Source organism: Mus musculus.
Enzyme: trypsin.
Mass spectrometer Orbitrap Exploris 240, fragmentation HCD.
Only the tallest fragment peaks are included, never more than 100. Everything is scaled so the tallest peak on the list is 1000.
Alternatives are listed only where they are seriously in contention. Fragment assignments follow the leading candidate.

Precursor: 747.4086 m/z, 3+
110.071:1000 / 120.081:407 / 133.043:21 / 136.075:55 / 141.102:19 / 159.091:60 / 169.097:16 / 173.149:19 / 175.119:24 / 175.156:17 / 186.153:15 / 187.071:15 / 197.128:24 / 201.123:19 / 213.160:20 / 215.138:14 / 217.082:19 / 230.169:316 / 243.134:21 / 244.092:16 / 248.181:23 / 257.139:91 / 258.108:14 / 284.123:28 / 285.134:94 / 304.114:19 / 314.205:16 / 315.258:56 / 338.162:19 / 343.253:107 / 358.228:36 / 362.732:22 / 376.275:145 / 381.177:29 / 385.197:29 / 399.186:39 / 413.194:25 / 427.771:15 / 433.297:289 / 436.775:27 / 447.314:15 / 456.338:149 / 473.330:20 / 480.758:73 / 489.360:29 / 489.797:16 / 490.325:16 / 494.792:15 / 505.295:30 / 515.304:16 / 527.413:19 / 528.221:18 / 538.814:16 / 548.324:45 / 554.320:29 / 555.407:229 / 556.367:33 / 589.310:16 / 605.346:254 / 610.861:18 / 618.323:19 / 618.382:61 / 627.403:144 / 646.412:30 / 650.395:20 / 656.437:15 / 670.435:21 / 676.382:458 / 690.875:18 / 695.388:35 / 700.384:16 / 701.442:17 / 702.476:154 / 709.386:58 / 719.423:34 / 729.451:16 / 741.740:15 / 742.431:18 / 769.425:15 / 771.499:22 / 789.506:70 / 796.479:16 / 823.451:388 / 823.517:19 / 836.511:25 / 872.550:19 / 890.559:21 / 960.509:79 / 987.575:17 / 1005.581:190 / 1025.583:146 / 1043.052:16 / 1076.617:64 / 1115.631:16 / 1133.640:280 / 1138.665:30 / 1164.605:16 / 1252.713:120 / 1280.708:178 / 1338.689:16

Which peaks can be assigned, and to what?
| m/z | ion |
|---|---|
| 110.071 | H immonium |
| 120.081 | F immonium |
| 187.071 | int(DA) |
| 213.160 | int(LV) |
| 217.082 | int(TD) |
| 230.169 | intact tag |
| 244.092 | int(DAG) |
| 257.139 | int(FH-CO) |
| 285.134 | int(FH) |
| 304.114 | int(STD) |
| 315.258 | a(1) |
| 343.253 | b(1) |
| 376.275 | y(1) |
| 413.194 | int(AGFH) |
| 433.297 | y(2) |
| 456.338 | b(2) |
| 480.758 | y(7)^2 |
| 527.413 | a(3) |
| 548.324 | y(3) |
| 555.407 | b(3) |
| 605.346 | y(4) |
| 618.323 | y(10)^2 |
| 676.382 | y(5) |
| 700.384 | b(11)-H2O^2 |
| 702.476 | b(4) |
| 709.386 | b(11)^2 |
| 741.740 | prec-NH3^3 |
| 771.499 | b(5)-H2O |
| 789.506 | b(5) |
| 823.451 | y(6) |
| 872.550 | b(6)-H2O |
| 890.559 | b(6) |
| 960.509 | y(7) |
| 987.575 | b(7)-H2O |
| 1005.581 | b(7) |
| 1076.617 | b(8) |
| 1115.631 | b(9)-H2O |
| 1133.640 | b(9) |
| 1164.605 | y(9) |
| 1252.713 | a(10) |
| 1280.708 | b(10) |

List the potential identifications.
(tmt)-LLVFSTDAGFHFAGDGK(tmt)
Assignment confidence: firm
Other possibilities: -

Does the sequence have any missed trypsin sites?
Zero missed sites.

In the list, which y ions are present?
y1, y2, y3, y4, y5, y6, y7, y9 and y10.